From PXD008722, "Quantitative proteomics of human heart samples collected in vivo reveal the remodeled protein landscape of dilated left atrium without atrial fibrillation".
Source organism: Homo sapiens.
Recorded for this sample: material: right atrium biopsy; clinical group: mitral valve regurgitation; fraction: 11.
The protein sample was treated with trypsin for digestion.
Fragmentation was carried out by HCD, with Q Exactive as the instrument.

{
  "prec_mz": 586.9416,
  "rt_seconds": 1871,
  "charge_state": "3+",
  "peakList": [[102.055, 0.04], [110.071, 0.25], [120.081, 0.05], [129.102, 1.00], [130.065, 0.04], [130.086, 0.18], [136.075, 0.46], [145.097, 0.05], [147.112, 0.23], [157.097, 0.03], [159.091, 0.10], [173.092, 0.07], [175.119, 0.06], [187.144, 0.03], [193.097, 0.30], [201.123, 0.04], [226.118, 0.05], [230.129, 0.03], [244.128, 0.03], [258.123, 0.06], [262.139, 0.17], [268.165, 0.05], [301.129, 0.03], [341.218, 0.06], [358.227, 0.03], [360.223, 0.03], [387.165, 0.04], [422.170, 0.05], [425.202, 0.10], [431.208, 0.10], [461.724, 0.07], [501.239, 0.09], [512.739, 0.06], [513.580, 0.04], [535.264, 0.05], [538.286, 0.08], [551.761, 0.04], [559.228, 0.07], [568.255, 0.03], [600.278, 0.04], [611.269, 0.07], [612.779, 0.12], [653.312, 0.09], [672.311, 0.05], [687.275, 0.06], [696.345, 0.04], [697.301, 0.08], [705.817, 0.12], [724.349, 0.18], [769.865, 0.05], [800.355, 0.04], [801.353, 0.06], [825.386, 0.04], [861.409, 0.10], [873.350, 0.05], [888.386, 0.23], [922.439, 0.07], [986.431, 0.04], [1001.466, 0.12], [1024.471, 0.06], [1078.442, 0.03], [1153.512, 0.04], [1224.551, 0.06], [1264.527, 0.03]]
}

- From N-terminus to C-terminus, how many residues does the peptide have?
  14 residues.

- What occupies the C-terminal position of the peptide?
  Lysine, i.e. K.

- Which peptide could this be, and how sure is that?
  GYKWAEYHADIYDK
Confidence: firm, 99%

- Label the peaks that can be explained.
  y1 = 147.112, y2 = 262.139, y3 = 425.202, y4 = 538.286, y5 = 653.312, y6 = 724.349, y7 = 861.409, y7++ = 431.208, y8 = 1024.471, y8++ = 512.739, y9 = 1153.512, y10 = 1224.551, y10++ = 612.779, y11++ = 705.817, y12++ = 769.865, y12+++ = 513.580, b4 = 535.264, b10++ = 611.269, y1-H2O = 129.102, y1-NH3 = 130.086, y2-H2O = 244.128, y9-H2O++ = 568.255, y11-NH3++ = 697.301, a2 = 193.097, internal WA-CO = 230.129, internal WA = 258.123, internal YH = 301.129, internal WAE = 387.165, Imm-E = 102.055, Imm-H = 110.071, Imm-Y = 136.075, Imm-W = 159.091